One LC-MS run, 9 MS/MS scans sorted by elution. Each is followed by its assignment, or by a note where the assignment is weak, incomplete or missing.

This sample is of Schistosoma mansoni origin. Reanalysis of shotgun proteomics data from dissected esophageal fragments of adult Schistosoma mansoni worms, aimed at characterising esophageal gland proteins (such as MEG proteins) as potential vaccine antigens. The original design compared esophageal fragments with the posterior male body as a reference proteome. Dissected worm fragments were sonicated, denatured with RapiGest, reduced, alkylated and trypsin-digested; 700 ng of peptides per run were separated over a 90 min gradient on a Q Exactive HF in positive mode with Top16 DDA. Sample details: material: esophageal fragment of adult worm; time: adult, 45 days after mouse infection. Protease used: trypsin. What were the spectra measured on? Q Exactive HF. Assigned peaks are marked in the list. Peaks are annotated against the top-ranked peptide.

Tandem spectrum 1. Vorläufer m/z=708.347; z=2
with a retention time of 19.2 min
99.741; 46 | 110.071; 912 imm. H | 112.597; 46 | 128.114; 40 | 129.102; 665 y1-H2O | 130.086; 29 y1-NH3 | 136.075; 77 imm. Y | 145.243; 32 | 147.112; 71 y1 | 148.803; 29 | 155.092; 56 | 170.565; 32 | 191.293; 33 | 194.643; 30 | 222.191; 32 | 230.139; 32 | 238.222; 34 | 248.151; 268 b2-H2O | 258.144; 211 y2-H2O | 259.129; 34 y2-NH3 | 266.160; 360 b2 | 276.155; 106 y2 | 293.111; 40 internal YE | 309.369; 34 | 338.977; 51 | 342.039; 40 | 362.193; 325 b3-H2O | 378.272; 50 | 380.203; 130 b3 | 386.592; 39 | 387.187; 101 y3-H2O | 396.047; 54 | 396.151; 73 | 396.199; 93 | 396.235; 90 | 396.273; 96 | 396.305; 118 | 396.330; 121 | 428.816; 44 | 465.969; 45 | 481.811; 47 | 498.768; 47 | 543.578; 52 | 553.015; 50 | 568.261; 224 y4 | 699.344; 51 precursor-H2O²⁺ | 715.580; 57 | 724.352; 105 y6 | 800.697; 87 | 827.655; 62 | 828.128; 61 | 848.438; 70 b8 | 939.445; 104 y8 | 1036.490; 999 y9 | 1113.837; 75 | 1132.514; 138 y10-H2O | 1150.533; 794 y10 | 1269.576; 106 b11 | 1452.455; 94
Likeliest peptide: HKNPNTGVYEEK (high)

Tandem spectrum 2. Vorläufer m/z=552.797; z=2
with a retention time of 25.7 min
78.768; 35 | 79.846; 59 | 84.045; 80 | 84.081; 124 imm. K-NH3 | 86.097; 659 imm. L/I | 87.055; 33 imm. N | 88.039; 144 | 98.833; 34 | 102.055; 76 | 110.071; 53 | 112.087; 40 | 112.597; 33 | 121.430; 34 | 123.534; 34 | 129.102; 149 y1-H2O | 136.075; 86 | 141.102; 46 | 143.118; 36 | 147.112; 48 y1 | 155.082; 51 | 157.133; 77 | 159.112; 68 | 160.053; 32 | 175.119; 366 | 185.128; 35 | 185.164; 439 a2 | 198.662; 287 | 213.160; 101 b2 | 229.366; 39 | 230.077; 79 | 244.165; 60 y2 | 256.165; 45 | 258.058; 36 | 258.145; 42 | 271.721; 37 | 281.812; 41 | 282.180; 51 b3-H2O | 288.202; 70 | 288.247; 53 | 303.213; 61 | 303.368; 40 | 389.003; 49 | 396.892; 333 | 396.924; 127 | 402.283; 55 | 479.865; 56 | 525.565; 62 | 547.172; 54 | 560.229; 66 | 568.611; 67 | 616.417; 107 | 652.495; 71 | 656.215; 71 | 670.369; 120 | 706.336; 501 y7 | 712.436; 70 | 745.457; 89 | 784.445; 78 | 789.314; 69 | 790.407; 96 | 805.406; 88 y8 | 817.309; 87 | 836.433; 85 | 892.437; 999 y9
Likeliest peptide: VLSVSSSNSPK (high)

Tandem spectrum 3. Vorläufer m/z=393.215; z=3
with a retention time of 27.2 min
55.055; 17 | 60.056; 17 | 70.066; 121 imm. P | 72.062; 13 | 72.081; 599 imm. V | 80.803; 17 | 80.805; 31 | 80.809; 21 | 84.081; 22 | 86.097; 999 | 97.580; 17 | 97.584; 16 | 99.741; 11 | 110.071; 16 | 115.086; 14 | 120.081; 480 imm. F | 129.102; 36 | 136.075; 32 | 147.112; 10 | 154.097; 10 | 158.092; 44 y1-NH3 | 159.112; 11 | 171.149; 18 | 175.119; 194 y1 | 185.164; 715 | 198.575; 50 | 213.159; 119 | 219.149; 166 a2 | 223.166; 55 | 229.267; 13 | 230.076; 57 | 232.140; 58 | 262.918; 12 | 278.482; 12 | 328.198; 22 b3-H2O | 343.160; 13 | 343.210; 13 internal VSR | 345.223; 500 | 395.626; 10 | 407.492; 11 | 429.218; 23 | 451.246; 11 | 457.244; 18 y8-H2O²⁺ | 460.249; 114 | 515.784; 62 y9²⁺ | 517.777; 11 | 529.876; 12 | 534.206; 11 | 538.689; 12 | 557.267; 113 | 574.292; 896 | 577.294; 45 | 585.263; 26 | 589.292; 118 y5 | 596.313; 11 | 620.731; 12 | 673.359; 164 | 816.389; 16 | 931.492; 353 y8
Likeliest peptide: FVVSRPSTER (fairly high)
Probable second peptide in the scan: LVNDIGR (2+, m/z 393.73): b2 213.159, y2 232.140, y3 345.223, y4 460.249, y5 574.292, y6 673.359

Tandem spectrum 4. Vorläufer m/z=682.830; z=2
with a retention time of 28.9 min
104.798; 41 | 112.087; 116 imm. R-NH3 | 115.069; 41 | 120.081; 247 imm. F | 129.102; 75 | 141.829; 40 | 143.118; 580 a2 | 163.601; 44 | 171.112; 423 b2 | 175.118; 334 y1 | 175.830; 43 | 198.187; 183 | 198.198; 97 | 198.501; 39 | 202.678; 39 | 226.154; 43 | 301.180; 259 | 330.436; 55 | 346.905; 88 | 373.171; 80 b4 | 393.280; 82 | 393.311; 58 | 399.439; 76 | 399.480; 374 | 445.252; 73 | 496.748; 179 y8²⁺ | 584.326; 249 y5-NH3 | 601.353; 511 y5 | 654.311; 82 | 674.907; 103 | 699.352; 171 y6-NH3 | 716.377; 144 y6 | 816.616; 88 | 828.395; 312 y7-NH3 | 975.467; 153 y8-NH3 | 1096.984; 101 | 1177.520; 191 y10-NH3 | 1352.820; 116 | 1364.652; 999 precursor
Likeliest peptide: AVSDFEDGNVRR (fairly high)

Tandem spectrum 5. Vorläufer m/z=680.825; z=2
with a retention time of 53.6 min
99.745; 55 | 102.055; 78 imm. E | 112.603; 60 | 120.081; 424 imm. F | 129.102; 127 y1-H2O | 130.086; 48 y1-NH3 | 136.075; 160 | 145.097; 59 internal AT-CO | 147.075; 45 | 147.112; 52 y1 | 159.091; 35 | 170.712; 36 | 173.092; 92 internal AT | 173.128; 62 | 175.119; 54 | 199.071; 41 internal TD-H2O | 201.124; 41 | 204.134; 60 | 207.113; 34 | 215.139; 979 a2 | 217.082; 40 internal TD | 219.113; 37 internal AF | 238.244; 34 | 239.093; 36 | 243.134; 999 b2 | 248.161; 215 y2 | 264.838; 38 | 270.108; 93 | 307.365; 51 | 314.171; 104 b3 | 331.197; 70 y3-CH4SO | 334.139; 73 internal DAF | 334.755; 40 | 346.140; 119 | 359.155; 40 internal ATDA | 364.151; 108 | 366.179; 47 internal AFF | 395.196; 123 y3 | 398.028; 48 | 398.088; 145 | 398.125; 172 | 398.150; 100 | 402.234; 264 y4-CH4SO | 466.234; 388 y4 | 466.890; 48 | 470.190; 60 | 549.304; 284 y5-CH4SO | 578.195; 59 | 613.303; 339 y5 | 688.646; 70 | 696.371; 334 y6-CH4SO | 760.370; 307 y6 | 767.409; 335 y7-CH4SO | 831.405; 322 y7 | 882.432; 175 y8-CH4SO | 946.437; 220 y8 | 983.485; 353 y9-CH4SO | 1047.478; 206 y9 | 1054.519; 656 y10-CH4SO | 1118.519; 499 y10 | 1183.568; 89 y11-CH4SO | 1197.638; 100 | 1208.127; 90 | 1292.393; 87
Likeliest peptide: IEATDAFFAM[+15.9949]TK (high)

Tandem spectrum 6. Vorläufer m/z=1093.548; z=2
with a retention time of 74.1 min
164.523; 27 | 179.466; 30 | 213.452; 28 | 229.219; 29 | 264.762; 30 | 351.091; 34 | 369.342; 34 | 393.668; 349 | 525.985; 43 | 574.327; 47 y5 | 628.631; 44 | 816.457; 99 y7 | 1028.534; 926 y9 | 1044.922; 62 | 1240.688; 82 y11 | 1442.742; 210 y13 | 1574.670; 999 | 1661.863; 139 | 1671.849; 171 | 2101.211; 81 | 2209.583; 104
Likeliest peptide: TNSNVDLSDLVPDEIASQIR (fairly high)

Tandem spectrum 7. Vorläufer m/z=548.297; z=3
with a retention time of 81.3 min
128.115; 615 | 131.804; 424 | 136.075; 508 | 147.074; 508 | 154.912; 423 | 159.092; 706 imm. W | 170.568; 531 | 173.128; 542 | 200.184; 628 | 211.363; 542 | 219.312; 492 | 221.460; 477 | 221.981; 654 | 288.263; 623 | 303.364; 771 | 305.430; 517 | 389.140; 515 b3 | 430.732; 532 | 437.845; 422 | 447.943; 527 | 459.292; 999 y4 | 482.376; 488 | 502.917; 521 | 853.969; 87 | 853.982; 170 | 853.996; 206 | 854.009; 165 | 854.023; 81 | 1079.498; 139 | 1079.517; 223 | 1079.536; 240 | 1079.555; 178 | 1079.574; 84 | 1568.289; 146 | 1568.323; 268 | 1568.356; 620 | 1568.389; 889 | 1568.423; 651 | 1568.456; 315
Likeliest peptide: DSWIVNLNEIAQLK (low)

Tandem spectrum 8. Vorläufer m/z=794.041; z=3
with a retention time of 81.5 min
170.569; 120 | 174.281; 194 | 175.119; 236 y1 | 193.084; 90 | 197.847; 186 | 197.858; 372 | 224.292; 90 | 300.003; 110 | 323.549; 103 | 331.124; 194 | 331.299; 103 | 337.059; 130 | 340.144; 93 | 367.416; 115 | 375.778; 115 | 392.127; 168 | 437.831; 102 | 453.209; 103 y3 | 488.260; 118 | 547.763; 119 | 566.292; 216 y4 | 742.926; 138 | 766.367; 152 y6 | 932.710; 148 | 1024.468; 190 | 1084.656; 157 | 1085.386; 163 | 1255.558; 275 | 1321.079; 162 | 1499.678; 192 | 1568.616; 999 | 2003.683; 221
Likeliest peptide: [+42.0106]-VSENLSNNLITEEEAELYDR (fairly high)

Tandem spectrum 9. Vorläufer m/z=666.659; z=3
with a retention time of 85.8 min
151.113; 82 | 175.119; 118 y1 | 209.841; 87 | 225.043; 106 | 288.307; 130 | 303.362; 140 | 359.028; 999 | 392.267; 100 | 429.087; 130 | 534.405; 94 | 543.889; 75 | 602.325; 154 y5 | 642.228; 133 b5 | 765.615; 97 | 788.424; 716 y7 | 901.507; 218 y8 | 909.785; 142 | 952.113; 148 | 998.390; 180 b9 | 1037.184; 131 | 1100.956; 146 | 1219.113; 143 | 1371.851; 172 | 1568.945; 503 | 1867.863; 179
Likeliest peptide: M[+15.9949]FAEM[+15.9949]AVDAVLSVADLQR (fairly high)